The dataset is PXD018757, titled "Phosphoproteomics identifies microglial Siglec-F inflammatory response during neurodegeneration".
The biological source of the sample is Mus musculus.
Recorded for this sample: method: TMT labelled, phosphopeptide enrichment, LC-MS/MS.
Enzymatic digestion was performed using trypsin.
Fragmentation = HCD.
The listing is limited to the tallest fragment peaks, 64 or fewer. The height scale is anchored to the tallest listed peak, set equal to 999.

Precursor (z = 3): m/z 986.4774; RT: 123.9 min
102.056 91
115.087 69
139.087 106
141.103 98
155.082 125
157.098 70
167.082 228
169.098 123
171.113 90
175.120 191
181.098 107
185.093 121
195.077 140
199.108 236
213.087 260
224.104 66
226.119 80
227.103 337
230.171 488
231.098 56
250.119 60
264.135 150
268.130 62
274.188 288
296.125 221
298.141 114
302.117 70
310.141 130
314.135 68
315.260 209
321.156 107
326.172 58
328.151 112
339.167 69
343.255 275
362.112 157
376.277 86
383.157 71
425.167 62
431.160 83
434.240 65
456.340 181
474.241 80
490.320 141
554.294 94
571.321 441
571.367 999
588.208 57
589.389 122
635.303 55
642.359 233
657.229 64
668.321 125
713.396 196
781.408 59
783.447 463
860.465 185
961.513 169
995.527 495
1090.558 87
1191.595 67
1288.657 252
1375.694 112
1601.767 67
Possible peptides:
#1 [TMT6plex]-ILDPDPDPPS[Phospho]PESPTETFAAPAEVR, 95%
#2 [TMT6plex]-ILDPDPDPPSPES[Phospho]PTETFAAPAEVR, 5%
Formula: C125[13C]4H199N29[15N]O47P; Share of listed intensity explained: 79%; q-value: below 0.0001; Protein match: Spindlin interactor and repressor of chromatin-binding protein (Spindoc, Q05AH6); Protein's organism: Mus musculus
What each peak is, assuming the first:
102.056  immonium E
141.103  internal AP-CO
157.098  internal SP-CO
167.082  internal SP-H2O
169.098  internal AP
171.113  internal PT-CO
175.120  y1+
181.098  internal PT-H2O
185.093  internal SP
199.108  internal PT
213.087  internal DP
227.103  internal PE
230.171  intact tag
231.098  internal TE
274.188  y2+
296.125  internal PES-H2O
298.141  internal PAE
310.141  internal PDP
314.135  internal PES
315.260  a1+
326.172  internal LDP
328.151  internal PTE
343.255  b1+
362.112  internal PPS[Phospho]
425.167  internal DPDP
456.340  b2+
554.294  y5-NH3+
571.321  y5+
571.367  b3+
588.208  internal PPS[Phospho]PE
642.359  y6+
713.396  y7+
783.447  b5+
860.465  y8+
961.513  y9+
995.527  b7+
1090.558  y10+
1191.595  y11+
1288.657  y12+
1375.694  y13+